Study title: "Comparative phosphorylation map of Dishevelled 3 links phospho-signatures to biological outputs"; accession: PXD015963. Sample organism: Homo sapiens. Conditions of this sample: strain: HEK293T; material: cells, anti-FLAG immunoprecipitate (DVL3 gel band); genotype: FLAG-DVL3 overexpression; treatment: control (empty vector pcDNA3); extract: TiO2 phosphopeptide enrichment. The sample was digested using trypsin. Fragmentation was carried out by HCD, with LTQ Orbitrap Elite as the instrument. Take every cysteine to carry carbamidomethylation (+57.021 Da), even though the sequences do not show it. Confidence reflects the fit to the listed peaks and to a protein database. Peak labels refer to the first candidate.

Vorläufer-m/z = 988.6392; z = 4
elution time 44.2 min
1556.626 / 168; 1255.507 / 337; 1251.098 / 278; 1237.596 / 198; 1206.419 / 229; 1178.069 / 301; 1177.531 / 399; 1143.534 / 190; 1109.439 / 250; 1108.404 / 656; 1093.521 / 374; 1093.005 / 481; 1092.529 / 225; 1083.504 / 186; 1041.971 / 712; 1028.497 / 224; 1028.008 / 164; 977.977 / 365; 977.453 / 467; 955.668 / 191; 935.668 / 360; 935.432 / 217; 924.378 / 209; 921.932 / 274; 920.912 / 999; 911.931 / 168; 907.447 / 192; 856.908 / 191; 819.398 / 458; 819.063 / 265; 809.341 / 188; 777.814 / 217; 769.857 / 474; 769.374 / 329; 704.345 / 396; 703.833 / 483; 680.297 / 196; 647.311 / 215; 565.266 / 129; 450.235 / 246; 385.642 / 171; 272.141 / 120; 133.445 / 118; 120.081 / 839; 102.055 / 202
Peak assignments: 450.235 y4 | 565.266 y5 | 680.297 y6 | 809.341 y7 | 924.378 y8 | 703.833 b13²⁺ | 769.374 b14²⁺ | 920.912 b17²⁺ | 977.453 b18²⁺ | 1041.971 b19²⁺ | 1108.404 y10-H3PO4 | 1083.504 b20-H3PO4²⁺ | 1177.531 b22-H3PO4²⁺ | 1251.098 b23-H3PO4²⁺ | 102.055 immonium E | 120.081 immonium F
Leading candidate: RREPGGYDSSSTLMSSELET[+79.9663]TSFFDS[+79.9663]DEDDSTSR
Confidence in the match: 40%
Runners-up: RREPGGYDSSSTLMSSELETTS[+79.9663]FFDS[+79.9663]DEDDSTSR (confidence 35%); RREPGGYDSSSTLMSSELETT[+79.9663]SFFDS[+79.9663]DEDDSTSR (confidence 15%)
Positional isomers that this scan does not fully resolve.
Protein: Segment polarity protein dishevelled homolog DVL-3 (DVL3, Q92997)
Measured neutral mass: 3950.528 Da